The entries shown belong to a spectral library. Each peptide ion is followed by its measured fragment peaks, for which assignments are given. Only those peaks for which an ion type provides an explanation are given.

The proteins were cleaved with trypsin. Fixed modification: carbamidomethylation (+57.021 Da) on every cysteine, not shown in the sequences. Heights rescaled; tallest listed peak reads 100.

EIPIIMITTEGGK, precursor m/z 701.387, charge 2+
102.055 <5> a1+
129.102 <7> y1-H2O+
130.086 <7> y1-NH3+
147.113 <10> y1+
183.149 <100> int IP-CO
204.134 <4> y2+
211.144 <74> int IP
215.139 <50> a2+
217.138 <5> int IM-CO
243.134 <9> b2+
245.133 <5> int IM
261.155 <14> y3+
322.179 <6> b3-H2O+
324.228 <27> int IPI
390.199 <4> y4+
435.261 <4> b4-H2O+
455.270 <10> int PIIM
491.244 <8> y5+
592.298 <24> y6+
705.380 <23> y7+
836.418 <43> y8+
949.502 <57> y9+
1062.591 <8> y10+
1159.640 <15> y11+
Match confidence: secure

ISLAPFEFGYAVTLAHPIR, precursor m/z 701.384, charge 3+
173.129 <34> a2+
175.119 <16> y1+
183.113 <18> b2-H2O+
201.123 <66> b2+
217.134 <72> int PF-CO
245.128 <52> int PF
249.123 <10> int FE-CO
272.160 <28> int SLA
277.118 <10> int FE
296.197 <100> b3-H2O+
314.207 <34> b3+
374.171 <61> int PFE
521.239 <18> int PFEF
522.313 <39> y4+
593.353 <36> y5+
706.436 <30> y6+
741.321 <10> int PFEFGY
807.484 <69> y7+
859.457 <10> b16++
906.552 <45> y8+
977.589 <56> y9+
1140.646 <24> y10+
1197.676 <52> y11+
1344.744 <41> y12+
1473.791 <20> y13+
Match confidence: secure